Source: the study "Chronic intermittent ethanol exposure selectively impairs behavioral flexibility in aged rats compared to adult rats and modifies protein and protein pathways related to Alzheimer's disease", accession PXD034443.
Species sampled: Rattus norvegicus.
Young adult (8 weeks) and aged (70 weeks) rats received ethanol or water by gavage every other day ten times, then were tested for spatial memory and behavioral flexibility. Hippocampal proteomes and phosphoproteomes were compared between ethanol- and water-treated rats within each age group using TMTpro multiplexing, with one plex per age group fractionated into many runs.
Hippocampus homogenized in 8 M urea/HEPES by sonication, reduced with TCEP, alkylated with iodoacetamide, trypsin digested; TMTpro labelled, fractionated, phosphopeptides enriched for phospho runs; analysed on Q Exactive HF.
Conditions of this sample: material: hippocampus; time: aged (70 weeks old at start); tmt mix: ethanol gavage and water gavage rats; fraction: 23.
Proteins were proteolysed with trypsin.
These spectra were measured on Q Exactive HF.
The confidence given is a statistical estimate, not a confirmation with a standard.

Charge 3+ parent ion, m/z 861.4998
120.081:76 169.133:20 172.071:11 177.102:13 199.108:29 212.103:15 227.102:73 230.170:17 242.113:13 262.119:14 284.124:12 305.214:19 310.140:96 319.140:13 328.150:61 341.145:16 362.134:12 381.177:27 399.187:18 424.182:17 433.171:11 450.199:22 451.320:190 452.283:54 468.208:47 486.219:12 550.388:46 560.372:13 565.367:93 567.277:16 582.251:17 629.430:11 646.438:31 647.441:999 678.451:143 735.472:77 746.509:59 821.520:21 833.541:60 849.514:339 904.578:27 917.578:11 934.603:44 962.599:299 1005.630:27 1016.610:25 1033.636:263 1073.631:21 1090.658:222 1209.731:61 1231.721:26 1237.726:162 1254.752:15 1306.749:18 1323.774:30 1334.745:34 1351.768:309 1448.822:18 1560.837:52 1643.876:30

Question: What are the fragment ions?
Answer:
mz,ion
451.320,y1
550.388,y2
647.441,y3
746.509,y4
833.541,y5
904.578,y6
1005.630,y7
1231.721,y9
452.283,b1
565.367,b2
678.451,b3
735.472,b4
849.514,b5
962.599,b6
1033.636,b7
1090.658,b8
1237.726,b9
1351.768,b10
1448.822,b11
629.430,y3-H2O
1016.610,b7-NH3
1073.631,b8-NH3
1334.745,b10-NH3
1560.837,b12-NH3
821.520,a5
934.603,a6
1209.731,a9
1323.774,a10
172.071,int(GN)
199.108,int(PE-CO)
212.103,int(NP)
227.102,int(PE)
262.119,int(FN)
310.140,int(PET-H2O)
319.140,int(GFN)
328.150,int(PET)
341.145,int(NPE)
399.187,int(PETA)
486.219,int(PETAS)
120.081,imm(F)
305.214,whole tag

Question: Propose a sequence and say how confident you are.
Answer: [TMTpro]-FLLGNLAGFNPETASVPVK[TMTpro] (confident, 99%)

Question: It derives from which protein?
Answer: Isoleucine--tRNA ligase, mitochondrial (Iars2, A0A0G2K261), residues 732 to 750.

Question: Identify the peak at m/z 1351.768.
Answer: For m/z 1351.768, the assignment is b10: the first 10 residues (FLLGNLAGFN), charge 1+.

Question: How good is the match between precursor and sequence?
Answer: Computed m/z 861.4994, giving +0.4 ppm error.

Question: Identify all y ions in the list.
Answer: y1, y2, y3, y4, y5, y6, y7 and y9.